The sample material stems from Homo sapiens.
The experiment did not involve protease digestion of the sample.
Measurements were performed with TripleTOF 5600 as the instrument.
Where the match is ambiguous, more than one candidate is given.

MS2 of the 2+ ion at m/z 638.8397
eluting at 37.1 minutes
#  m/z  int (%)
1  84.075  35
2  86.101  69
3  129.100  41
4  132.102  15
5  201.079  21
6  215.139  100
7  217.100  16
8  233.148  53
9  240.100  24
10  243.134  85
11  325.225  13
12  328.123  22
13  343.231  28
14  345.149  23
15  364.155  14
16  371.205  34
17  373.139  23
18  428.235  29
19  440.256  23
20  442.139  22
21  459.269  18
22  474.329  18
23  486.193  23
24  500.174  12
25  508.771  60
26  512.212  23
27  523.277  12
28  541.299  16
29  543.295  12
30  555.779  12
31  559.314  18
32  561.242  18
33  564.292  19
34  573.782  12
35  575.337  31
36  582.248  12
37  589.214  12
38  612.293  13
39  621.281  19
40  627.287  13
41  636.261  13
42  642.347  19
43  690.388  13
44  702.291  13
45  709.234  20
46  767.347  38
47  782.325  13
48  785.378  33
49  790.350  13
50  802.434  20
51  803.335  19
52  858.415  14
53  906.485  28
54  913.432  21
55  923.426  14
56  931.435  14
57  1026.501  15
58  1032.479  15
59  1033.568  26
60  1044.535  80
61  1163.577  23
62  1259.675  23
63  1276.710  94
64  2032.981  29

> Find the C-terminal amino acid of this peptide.
Leucine or isoleucine (L/I).

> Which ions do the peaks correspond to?
y_1 = 132.10, y_2 = 233.15, y_4 = 474.33, y_8 = 906.49, y_10 = 1163.58, b_2 = 243.13, b_6 = 702.29, b_7 = 803.34, b_8 = 931.44, b_9 = 1044.54, y_9-H2O^2+ = 508.77, y_10-NH3^2+ = 573.78, b_8-H2O = 913.43, b_9-H2O = 1026.50, b_10-H2O^2+ = 564.29, a_2 = 215.14, internal TKI-H2O = 325.23, internal TKI = 343.23

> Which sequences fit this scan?
#1 IEQDTDTKITI (0.99)

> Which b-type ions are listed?
b2, b6, b7, b8 and b9.